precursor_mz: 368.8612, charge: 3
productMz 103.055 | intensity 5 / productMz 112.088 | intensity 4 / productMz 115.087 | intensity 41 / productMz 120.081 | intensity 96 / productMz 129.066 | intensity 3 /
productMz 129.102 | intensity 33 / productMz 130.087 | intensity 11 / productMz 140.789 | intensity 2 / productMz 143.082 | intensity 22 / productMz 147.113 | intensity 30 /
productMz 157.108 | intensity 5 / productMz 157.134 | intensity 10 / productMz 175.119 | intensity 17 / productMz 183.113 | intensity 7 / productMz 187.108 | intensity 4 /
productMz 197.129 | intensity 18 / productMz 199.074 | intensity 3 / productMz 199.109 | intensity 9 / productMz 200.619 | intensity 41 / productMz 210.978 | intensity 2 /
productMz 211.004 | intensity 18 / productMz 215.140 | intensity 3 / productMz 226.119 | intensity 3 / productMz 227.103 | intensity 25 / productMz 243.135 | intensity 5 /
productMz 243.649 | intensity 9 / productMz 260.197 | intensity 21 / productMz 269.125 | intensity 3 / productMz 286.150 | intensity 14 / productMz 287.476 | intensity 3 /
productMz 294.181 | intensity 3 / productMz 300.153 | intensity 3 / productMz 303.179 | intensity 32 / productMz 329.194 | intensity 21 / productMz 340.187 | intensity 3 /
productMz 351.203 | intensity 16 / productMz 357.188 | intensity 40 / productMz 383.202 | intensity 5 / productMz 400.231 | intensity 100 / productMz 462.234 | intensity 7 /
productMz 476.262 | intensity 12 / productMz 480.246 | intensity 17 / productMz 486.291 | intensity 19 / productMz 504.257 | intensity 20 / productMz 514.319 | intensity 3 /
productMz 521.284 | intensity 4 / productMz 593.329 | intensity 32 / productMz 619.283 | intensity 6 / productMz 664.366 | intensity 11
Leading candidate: REAFDPEIK
ID confidence: 0.99
Also possible: nothing close
Mods: none | Formula: C49H77N13O16 | Monoisotopic mass: 1103.5611 Da | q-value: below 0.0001 | Source protein: 3D-(3,5/4)-trihydroxycyclohexane-1,2-dione hydrolase (iolD, P42415) | Protein positions: 390-398 | Species: Bacillus subtilis | Neutral mass: 1103.562 Da | Order not fixed by the main ion series: R1-E2, P6-E7
Peak identities:
| m/z | ion |
|---|---|
| 120.081 | F immonium |
| 357.188 | b3 |
| 129.102 | y1-H2O |
| 147.113 | y1 |
| 329.194 | a3 |
| 260.197 | y2 |
| 504.257 | b4 |
| 486.291 | y4 |
| 286.150 | b2 |
| 476.262 | a4 |
| 130.087 | y1-NH3 |
| 243.649 | y4^2 |
| 619.283 | b5 |
| 112.088 | R-NH3 immonium |
| 340.187 | int. PEI |
| 269.125 | b2-NH3 |

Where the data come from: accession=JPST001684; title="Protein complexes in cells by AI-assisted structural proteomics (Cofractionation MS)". The sample material stems from Bacillus subtilis subsp. subtilis str. 168. Experimental condition: strain: 168. Proteolysis: trypsin. Note that the instrument was Q Exactive.